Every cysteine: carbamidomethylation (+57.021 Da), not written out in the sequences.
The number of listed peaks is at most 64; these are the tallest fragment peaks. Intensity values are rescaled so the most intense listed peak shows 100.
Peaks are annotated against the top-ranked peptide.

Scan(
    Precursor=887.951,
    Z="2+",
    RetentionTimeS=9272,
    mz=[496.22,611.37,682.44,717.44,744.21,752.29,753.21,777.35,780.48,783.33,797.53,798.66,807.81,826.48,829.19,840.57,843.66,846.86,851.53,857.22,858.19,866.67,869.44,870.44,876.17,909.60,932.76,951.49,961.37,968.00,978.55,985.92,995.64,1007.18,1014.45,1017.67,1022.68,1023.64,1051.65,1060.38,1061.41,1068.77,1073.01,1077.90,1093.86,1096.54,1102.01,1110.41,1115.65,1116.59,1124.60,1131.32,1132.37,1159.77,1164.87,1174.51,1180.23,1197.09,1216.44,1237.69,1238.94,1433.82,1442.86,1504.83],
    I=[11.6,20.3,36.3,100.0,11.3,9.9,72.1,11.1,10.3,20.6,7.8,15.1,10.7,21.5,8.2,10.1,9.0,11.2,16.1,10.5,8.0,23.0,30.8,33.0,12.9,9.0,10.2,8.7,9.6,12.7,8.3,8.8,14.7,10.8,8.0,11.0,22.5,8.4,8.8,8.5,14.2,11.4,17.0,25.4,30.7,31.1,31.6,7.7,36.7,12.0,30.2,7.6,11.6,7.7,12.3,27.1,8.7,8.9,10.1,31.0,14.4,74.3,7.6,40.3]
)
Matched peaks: 496.22 y4, 611.37 y5, 682.44 y6, 866.67 y8, 995.64 y9, 1124.60 y10, 1237.69 y11, 1433.82 y13, 717.44 y13^2, 1504.83 y14, 753.21 y14^2, 780.48 b7, 909.60 b8, 1022.68 b9, 1164.87 b11, 1442.86 b13, 978.55 y9-17, 1023.64 b9 isotope
Likeliest peptide: (+26)-MIAPVLEELAADYEGK
ID confidence: very likely
Modifications: an acetaldehyde adduct on the N-terminus | Explained intensity: 44% | Backbone bonds with an ion: 11 of 15 | Precursor neutral mass: 1773.887 Da

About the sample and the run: The sample was taken from Staphylococcus aureus subsp. aureus str. Newman. Enzyme used for proteolysis: trypsin. Fragmentation was done with CID. The fragment scans are low resolution (about ±0.5 m/z).